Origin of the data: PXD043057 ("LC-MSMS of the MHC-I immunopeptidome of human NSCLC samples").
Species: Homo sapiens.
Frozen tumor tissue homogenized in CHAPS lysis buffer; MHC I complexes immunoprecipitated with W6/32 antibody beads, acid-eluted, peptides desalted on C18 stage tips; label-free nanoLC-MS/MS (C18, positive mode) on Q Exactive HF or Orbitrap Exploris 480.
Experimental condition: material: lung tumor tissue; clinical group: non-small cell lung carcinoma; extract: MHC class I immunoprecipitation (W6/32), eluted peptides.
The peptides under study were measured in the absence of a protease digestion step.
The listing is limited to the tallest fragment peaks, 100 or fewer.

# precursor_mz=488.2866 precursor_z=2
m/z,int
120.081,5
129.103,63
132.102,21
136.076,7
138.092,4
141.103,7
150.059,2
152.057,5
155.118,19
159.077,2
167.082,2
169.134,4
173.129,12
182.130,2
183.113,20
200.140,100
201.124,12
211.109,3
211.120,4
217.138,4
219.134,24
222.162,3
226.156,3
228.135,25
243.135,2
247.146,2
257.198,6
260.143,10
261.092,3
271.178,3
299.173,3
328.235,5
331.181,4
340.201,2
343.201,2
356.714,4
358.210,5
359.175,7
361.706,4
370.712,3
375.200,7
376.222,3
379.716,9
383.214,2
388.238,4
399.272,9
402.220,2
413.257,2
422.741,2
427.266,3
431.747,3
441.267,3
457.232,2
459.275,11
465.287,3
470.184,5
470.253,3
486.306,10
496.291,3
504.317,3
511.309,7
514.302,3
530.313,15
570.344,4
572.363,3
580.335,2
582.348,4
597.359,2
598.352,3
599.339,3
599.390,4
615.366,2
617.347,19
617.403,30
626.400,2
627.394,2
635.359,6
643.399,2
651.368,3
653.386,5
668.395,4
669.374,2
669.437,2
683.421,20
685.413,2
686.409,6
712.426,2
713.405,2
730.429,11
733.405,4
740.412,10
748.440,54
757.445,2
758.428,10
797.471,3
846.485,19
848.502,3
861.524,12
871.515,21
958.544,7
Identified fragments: 132.102 [y1+ +I]; 219.134 [y2+ +S]; 617.403 [y6+]; 748.440 [y7+ +M]; 861.524 [y8+ +L]; 228.135 [b2+ +NL]; 359.175 [b3+ +M]; 615.366 [b5+ +KK]; 686.409 [b6+ +A]; 757.445 [b7+ +A]; 422.741 [b8++ +S]; 201.124 [y2-H2O+]; 343.201 [y4-H2O+]; 599.390 [y6-H2O+]; 730.429 [y7-H2O+]; 211.109 [b2-NH3+]; 597.359 [b5-H2O+]; 668.395 [b6-H2O+]; 669.374 [b6-NH3+]; 740.412 [b7-NH3+]; 370.712 [b7-NH3++]; 200.140 [a2+]; 331.181 [a3+]; 159.077 [internal-AS]; 257.198 [internal-KK]; 260.143 [internal-MK]; 271.178 [internal-KAA]; 328.235 [internal-KKA]; 358.210 [internal-KAAS]; 388.238 [internal-MKK]; 399.272 [internal-KKAA]; 459.275 [internal-MKKA]
Sequence: NLMKKAASI
Probability: 0.99
Alternative assignments: none close
Modified residues: none | Molecular formula: C42H78N12O12S | Intensity explained: 48% | Bonds covered: 7 of 8 | Protein match: FACT complex subunit SPT16 (SUPT16H, Q9Y5B9) | Protein's organism: Homo sapiens | Measured neutral mass: 974.559 Da | Order not fixed by the main ion series: none